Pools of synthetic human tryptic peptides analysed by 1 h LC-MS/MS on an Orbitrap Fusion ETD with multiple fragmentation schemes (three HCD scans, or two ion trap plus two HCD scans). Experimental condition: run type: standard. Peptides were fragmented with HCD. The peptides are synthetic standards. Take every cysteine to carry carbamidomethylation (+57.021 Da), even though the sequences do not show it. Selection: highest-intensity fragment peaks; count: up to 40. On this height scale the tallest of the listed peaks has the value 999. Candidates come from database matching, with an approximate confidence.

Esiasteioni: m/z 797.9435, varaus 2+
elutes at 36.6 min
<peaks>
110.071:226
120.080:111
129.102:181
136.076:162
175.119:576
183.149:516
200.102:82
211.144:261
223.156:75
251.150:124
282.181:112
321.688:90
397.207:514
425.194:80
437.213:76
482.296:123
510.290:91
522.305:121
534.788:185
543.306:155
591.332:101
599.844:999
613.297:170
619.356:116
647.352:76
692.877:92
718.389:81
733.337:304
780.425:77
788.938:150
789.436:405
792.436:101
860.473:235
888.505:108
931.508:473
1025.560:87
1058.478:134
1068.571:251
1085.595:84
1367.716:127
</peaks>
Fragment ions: 175.12 [y1 +R], 522.31 [y4 +FLS], 1085.60 [y9], 543.31 [y9^2+], 599.84 [y10^2+ +L], 692.88 [y12^2+ +AD], 211.14 [b2 +PI], 282.18 [b3 +A], 397.21 [b4 +D], 510.29 [b5 +L], 647.35 [b6 +H], 718.39 [b7 +A], 860.47 [y7-17], 931.51 [y8-17], 1068.57 [y9-17], 534.79 [y9-17^2+], 591.33 [y10-17^2+], 1367.72 [y12-17], 183.15 [a2], 482.30 [a5], 619.36 [a6], 788.94 [p-18^2+], 200.10 [internal AQ], 223.16 [internal LH-28], 251.15 [internal LH], 437.21 [internal ADLH], 110.07 [immonium H], 120.08 [immonium F]
Possible identities:
1. PIADLHAAQRFLSR	99%
Monoisotopic mass: 1593.8740 Da | Precursor mass error: -0.9 ppm | Backbone bonds with an ion: 8 of 13 | Neutral mass: 1593.872 Da | Order not fixed by the main ion series: P1-I2, A8-R10, F11-S13